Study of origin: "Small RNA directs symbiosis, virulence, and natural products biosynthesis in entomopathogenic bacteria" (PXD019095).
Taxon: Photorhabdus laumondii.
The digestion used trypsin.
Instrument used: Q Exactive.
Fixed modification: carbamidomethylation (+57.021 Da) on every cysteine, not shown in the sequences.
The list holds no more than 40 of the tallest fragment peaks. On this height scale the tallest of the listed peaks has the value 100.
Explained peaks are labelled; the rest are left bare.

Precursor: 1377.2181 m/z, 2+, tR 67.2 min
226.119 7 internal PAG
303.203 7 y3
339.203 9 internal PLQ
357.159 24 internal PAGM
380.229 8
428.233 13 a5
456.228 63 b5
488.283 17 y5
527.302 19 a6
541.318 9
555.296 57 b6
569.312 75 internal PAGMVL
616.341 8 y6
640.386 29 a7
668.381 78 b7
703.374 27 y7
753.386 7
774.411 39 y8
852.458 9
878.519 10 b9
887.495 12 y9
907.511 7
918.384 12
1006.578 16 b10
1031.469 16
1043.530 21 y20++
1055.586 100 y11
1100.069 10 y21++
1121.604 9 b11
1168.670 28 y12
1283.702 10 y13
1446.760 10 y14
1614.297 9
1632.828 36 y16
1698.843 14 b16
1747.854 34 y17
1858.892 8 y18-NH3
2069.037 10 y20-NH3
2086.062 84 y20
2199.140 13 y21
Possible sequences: {"VPAGMVLPLQN[+0.9840]GEYDIPAIASQGQVGK": "99%"}
Modified residues: deamidation on N11; Monoisotopic mass: 2752.4106 Da; Error: +4.0 ppm; Explained intensity: 92%; Protein's organism: Photorhabdus laumondii; Residues the ladder does not order: V1-M5, P8-L9, G12-E13, P17-A18, G23-Q24, V25-K27